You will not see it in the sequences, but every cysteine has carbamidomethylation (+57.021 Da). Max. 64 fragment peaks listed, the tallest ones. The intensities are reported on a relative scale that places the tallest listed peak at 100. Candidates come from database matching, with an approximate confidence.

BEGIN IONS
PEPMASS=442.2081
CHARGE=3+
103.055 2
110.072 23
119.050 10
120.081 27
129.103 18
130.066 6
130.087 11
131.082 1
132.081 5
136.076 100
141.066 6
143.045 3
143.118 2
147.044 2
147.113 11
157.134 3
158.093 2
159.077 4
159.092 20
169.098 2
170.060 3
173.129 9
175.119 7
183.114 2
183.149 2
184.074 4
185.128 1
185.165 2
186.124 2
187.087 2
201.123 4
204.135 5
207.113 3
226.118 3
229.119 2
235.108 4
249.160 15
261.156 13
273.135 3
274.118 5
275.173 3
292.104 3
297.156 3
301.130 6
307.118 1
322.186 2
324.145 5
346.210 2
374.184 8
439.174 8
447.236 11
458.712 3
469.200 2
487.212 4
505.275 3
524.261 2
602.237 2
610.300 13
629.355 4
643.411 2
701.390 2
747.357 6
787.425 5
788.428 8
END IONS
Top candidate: YLDWHYWGGK 0.99
Theoretical neutral mass: 1323.6037 Da | Error: -0.9 ppm | Explained intensity: 64% | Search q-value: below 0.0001 | Protein match: Mitochondrial pyruvate carrier (NCU08794, Q7RWX0) | Protein positions: 97-106 | Species: Neurospora crassa | Residues whose order the peaks leave open: Y1-W4
Matched peaks: 147.113 is y1; 204.135 is y2; 261.156 is y3; 131.082 is y3(2+); 447.236 is y4; 610.300 is y5; 747.357 is y6; 374.184 is y6(2+); 129.103 is y1-H2O; 130.087 is y1-NH3; 186.124 is y2-H2O; 458.712 is y7-NH3(2+); 249.160 is a2; 201.123 is LD-CO internal; 229.119 is LD internal; 273.135 is HY-CO internal; 301.130 is HY internal; 324.145 is WH internal; 439.174 is DWH internal; 487.212 is WHY internal; 602.237 is DWHY internal; 110.072 is imm(H); 136.076 is imm(Y); 159.092 is imm(W)

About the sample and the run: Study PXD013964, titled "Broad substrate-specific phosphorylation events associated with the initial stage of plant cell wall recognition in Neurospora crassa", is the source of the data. Sample species: Neurospora crassa. Protease used: trypsin. Which instrument? Q Exactive.